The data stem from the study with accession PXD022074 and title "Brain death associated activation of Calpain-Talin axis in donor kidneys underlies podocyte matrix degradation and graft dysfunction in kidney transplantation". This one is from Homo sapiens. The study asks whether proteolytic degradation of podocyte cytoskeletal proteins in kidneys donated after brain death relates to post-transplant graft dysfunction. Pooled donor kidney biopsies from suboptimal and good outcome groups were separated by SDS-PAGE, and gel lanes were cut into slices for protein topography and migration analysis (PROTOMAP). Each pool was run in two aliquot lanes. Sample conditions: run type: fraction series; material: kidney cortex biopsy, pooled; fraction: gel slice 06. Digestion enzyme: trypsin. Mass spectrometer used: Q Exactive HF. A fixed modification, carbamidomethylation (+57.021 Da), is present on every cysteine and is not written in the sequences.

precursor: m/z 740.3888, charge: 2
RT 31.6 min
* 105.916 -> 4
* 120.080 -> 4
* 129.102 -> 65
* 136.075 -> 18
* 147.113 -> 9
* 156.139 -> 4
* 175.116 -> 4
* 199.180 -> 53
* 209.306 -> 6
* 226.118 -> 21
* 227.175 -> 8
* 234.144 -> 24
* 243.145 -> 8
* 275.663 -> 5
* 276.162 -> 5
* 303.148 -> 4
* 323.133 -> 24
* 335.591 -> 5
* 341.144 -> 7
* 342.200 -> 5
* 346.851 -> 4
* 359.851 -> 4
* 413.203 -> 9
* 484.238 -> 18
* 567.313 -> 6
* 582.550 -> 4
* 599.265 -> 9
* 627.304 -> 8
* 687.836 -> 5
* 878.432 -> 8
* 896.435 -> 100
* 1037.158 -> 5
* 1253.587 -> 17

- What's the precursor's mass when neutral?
  Subtract 1.00728 from the m/z and multiply the result by 2: 1478.763 Da.

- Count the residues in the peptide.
  The peptide is 13 residues long.

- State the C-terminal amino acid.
  Lysine, i.e. K.

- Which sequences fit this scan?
  1. IIDNKPSIDSYSK [secure]

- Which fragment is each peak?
    896.435 y8
  129.102 y1-H2O
  199.180 a2
  234.144 y2
  136.075 immonium Y
  484.238 y4
  1253.587 y11
  147.113 y1
  599.265 y5
  413.203 int PSID
  243.145 int NK
  227.175 b2
  878.432 y8-H2O
  627.304 y11^2
  567.313 b5-NH3
  342.200 b3